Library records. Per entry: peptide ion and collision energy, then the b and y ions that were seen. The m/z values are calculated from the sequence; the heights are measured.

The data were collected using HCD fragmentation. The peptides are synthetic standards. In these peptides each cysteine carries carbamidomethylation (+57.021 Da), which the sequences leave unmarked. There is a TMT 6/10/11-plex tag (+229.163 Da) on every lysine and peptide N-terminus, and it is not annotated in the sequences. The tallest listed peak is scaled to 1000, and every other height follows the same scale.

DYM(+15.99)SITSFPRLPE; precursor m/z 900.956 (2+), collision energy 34
245.113 | 500 y2+
345.197 | 1000 b1+
358.197 | 71 y3+
508.260 | 357 b2+
611.351 | 357 y5+
722.361 | 143 b10++
758.420 | 143 y6+
845.452 | 214 y7+
855.412 | 71 b5+
946.499 | 214 y8+
1059.583 | 143 y9+
1146.615 | 143 y10+

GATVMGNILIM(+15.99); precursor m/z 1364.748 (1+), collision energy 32
166.053 | 20 y1+
279.137 | 20 y2+
287.192 | 20 b1+
358.229 | 70 b2+
392.221 | 10 y3+
459.276 | 240 b3+
558.345 | 370 b4+
689.385 | 350 b5+
746.407 | 210 b6+
860.450 | 1000 b7+
973.534 | 930 b8+
1086.618 | 960 b9+
1199.702 | 460 b10+

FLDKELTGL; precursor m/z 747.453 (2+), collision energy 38
132.102 | 20 y1+
189.123 | 50 y2+
290.171 | 50 y3+
377.239 | 560 b1+
481.807 | 160 b4++
490.323 | 230 b2+
546.329 | 1000 b5++
602.871 | 630 b6++
605.350 | 860 b3+
653.395 | 400 b7++
681.905 | 220 b8++
889.556 | 320 y6+
1004.583 | 110 y7+
1091.650 | 30 b5+
1117.667 | 130 y8+
1204.734 | 10 b6+

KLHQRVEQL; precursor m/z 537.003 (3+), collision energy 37
132.102 | 322 y1+
260.160 | 113 y2+
294.218 | 790 b1++
350.760 | 355 b2++
419.289 | 1000 b3++
483.318 | 532 b4++
561.369 | 306 b5++
587.428 | 194 b1+
644.373 | 258 y5+
675.424 | 500 b7++
739.454 | 371 b8++
772.431 | 403 y6+
909.490 | 565 y7+
1022.574 | 290 y8+

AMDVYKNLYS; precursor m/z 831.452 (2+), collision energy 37
301.207 | 300 b1+
432.248 | 130 b2+
547.275 | 1000 b3+
583.836 | 240 b6++
640.857 | 810 b7++
646.343 | 370 b4+
697.399 | 430 b8++
778.931 | 250 b9++
809.406 | 290 b5+
853.498 | 170 y5+
1016.561 | 150 y6+
1115.630 | 190 y7+
1230.657 | 70 y8+
1280.707 | 20 b7+
1361.697 | 90 y9+

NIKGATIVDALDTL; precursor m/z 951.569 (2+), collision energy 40
132.102 | 20 y1+
233.150 | 60 y2+
344.213 | 110 b1+
457.297 | 60 b2+
578.876 | 310 b7++
628.411 | 130 b8++
685.924 | 1000 b9++
721.443 | 120 b10++
777.985 | 20 b11++
814.555 | 50 b3+
835.498 | 60 b12++
871.577 | 30 b4+
942.614 | 50 b5+
1043.661 | 70 b6+
1156.745 | 30 b7+
1370.841 | 40 b9+
1441.878 | 10 b10+

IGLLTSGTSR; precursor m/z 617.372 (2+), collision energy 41
175.119 | 740 y1+
262.151 | 160 y2+
343.254 | 440 b1+
363.199 | 40 y3+
400.276 | 580 b2+
420.220 | 130 y4+
507.252 | 160 y5+
513.360 | 1000 b3+
608.300 | 160 y6+
626.444 | 680 b4+
721.384 | 230 y7+
727.492 | 290 b5+
814.524 | 150 b6+
834.468 | 110 y8+
871.545 | 240 b7+
891.489 | 820 y9+
972.593 | 70 b8+

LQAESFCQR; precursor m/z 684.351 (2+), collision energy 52
175.119 | 700 y1+
303.178 | 130 y2+
343.254 | 830 b1+
463.208 | 60 y3+
471.313 | 1000 b2+
542.350 | 480 b3+
610.277 | 30 y4+
671.393 | 450 b4+
697.309 | 90 y5+
758.425 | 120 b5+
897.388 | 10 y7+